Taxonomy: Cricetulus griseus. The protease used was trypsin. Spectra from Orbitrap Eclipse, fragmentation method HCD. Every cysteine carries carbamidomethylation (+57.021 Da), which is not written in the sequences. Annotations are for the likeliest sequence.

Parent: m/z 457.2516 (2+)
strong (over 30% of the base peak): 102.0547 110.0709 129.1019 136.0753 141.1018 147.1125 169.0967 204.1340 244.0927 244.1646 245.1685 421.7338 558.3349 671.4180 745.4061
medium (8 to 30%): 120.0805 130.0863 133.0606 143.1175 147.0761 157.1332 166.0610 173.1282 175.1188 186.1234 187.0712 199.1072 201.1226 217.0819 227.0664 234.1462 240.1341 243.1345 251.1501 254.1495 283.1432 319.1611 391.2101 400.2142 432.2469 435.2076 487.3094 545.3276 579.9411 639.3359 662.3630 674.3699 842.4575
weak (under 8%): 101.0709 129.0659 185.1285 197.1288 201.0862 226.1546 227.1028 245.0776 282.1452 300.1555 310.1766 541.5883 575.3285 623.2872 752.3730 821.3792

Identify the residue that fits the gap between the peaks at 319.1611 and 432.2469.
The two peaks differ by 113.0858; this matches leucine or isoleucine (L/I), residue mass 113.0841.

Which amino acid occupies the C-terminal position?
K, that is, lysine.

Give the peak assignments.
147.11 [y1+] | 204.13 [y2+] | 319.16 [y3+] | 432.25 [y4+] | 545.33 [y5+] | 674.37 [y6+] | 745.41 [y7+] | 842.46 [y8+] | 421.73 [y8++] | 169.10 [b2+] | 240.13 [b3+] | 129.10 [y1-H2O+] | 130.09 [y1-NH3+] | 186.12 [y2-H2O+] | 141.10 [a2+] | 639.34 [internal PAEILN[Deamidated]] | 102.05 [Imm-E]

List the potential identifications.
APAEILN[Deamidated]GK
How sure: 99%

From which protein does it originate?
C-1-tetrahydrofolate synthase, cytoplasmic (H671_5g14786, A0A061HZ51), residues 2 to 10 (not unique: other genes encoding it, 2).